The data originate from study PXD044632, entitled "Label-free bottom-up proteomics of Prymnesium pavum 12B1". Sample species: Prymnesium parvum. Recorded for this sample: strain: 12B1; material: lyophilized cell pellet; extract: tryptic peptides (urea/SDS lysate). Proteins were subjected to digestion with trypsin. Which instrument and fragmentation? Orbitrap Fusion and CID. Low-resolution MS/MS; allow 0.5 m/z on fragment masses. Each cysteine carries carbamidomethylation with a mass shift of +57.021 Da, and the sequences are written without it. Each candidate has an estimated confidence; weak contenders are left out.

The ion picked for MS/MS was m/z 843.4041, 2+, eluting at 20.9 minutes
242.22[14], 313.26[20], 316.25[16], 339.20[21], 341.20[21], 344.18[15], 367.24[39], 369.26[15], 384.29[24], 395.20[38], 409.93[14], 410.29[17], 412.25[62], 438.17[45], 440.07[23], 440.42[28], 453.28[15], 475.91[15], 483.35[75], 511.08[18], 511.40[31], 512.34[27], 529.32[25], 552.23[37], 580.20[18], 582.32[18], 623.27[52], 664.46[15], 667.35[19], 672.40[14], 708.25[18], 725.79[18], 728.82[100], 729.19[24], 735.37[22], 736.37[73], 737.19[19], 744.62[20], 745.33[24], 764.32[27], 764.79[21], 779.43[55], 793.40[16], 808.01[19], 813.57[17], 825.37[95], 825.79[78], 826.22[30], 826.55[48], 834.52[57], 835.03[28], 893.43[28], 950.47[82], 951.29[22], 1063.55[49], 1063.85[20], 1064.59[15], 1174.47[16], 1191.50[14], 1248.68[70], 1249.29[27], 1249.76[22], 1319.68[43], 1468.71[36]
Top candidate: ASAHAGQLGGTATETDAK, probability 99%
PTMs: none
Elemental formula: C68H112N22O28
Calculated monoisotopic mass: 1684.8016 Da
Cleavages seen: 12 of 17
Species: Prymnesium parvum
Measured neutral mass: 1684.794 Da
Order taken from the database: G10-T11, T13-D16, A17-K18
Marked peaks:
- y(15)^2+, 728.82
- y(10), 950.47
- b(8), 736.37
- y(13), 1248.68
- precursor-18^2+, 834.52
- b(7), 623.27
- y(11), 1063.55
- b(5), 438.17
- y(14), 1319.68
- b(4), 367.24
- b(16), 1468.71
- y(9), 893.43
- y(16)^2+, 764.32
- y(10) isotope, 951.29
- y(7), 735.37
- a(4), 339.20
- b(8) isotope, 737.19
- y(17)^2+, 808.01
- a(5), 410.29
- y(3)-17, 316.25
- b(9), 793.40
- y(6), 664.46
- y(10)^2+, 475.91
- y(12), 1191.50